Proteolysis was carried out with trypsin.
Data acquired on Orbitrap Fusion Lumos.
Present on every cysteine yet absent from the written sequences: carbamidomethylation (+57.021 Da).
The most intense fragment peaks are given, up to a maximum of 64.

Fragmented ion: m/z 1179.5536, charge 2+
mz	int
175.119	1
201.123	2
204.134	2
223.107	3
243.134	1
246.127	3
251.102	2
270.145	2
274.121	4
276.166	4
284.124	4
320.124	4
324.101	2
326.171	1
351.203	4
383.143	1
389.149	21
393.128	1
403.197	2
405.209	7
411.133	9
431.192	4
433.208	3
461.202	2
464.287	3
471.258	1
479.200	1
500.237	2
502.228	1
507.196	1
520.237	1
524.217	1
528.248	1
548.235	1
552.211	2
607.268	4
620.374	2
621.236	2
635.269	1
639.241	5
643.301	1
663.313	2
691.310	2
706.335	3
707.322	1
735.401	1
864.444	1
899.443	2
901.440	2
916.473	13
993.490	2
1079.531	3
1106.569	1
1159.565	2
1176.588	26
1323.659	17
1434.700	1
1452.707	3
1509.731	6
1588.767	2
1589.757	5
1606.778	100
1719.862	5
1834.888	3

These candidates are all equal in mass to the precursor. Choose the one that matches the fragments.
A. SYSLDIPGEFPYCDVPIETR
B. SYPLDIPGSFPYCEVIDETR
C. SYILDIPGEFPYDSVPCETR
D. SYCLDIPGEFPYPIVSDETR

SYCLDIPGEFPYPIVSDETR, choice D.

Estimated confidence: confident, 99%
Peaks accounted for: {"175.119": "y1", "223.107": "a2", "246.127": "int(CL-CO)", "251.102": "b2", "274.121": "int(CL)", "276.166": "y2", "284.124": "int(PGE)", "324.101": "int(YC)", "326.171": "int(DIP)", "383.143": "a3", "389.149": "int(CLD)", "405.209": "y3", "411.133": "b3", "431.192": "int(PGEF)", "471.258": "int(PYPI)", "502.228": "y4-H2O", "520.237": "y4", "524.217": "b4", "528.248": "int(PGEFP)", "552.211": "int(YCLD)", "607.268": "y5", "621.236": "b5-H2O", "639.241": "b5", "691.310": "int(PGEFPY)", "706.335": "y6", "899.443": "y8-NH3", "916.473": "y8", "1079.531": "y9", "1159.565": "y10-NH3", "1176.588": "y10", "1323.659": "y11", "1434.700": "y12-H2O", "1452.707": "y12", "1509.731": "y13", "1588.767": "y14-H2O", "1589.757": "y14-NH3", "1606.778": "y14", "1719.862": "y15", "1834.888": "y16"}
Likely interfering peptide: SSIETVEDYNLIEEDGVLFGK, charge 2, m/z 1179.07; its peaks: y2 204.134, y3 351.203, y4 464.287, y6 620.374, y7 735.401, y8 864.444, y9 993.490, y10 1106.569